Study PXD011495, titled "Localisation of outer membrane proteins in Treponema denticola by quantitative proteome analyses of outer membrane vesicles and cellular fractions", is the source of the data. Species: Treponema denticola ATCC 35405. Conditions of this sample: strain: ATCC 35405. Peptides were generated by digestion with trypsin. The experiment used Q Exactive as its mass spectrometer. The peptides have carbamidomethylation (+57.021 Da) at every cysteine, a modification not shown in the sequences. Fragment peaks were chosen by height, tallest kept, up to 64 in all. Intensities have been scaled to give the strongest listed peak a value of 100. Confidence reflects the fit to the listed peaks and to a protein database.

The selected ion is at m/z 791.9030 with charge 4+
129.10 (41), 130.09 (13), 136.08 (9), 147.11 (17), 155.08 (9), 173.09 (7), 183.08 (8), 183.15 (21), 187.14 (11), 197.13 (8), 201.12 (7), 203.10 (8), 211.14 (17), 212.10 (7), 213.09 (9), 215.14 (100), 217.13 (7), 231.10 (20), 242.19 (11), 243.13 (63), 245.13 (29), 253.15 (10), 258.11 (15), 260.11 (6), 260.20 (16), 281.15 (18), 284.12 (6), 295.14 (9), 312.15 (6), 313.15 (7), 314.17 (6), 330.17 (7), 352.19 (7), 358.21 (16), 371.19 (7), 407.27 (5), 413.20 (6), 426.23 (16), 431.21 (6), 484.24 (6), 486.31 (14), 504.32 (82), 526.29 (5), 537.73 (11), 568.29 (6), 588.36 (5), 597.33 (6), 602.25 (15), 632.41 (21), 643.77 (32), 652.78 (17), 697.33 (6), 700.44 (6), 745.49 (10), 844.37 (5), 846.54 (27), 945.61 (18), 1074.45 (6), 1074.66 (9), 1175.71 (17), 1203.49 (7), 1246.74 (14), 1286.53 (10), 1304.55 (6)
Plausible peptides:
1. LEAGMPLYGHEM[Oxidation]TEETLATEVTLKPFIK: tentative, 55%
2. LEAGM[Oxidation]PLYGHEMTEETLATEVTLKPFIK: tentative, 45%
Same sequence; the site is what is uncertain.
Taxon: Treponema denticola
Marked peaks under the best match:
129.10 41 y1-H2O
130.09 13 y1-NH3
136.08 9 imm(Y)
147.11 17 y1
155.08 9 AT-H2O internal
173.09 7 AT internal
183.08 8 ?
183.15 21 PL-CO internal
187.14 11 ?
197.13 8 ?
201.12 7 VT internal
203.10 8 TE-CO internal
211.14 17 PL internal
212.10 7 ?
213.09 9 TE-H2O internal
215.14 100 a2
217.13 7 PF-CO internal
231.10 20 TE internal
242.19 11 y2-H2O
243.13 63 b2
245.13 29 PF internal
253.15 10 ?
258.11 15 EAG internal
260.11 6 AGM internal
260.20 16 y2
281.15 18 ?
284.12 6 ?
295.14 9 ?
312.15 6 TEV-H2O internal
313.15 7 ?
314.17 6 b3
330.17 7 TEV internal
352.19 7 ?
358.21 16 PFI internal
371.19 7 b4
407.27 5 y3
413.20 6 ?
426.23 16 ?
431.21 6 TEVT internal
484.24 6 ?
486.31 14 y4-H2O
504.32 82 y4
526.29 5 ?
537.73 11 ?
568.29 6 PLYGH internal
588.36 5 y10++
597.33 6 ?
602.25 15 ?
632.41 21 y5
643.77 32 ?
652.78 17 ?
697.33 6 PLYGHE internal
700.44 6 ?
745.49 10 y6
844.37 5 ?
846.54 27 y7
945.61 18 y8
1074.45 6 ?
1074.66 9 y9
1175.71 17 y10
1203.49 7 ?
1246.74 14 y11
1286.53 10 ?
1304.55 6 ?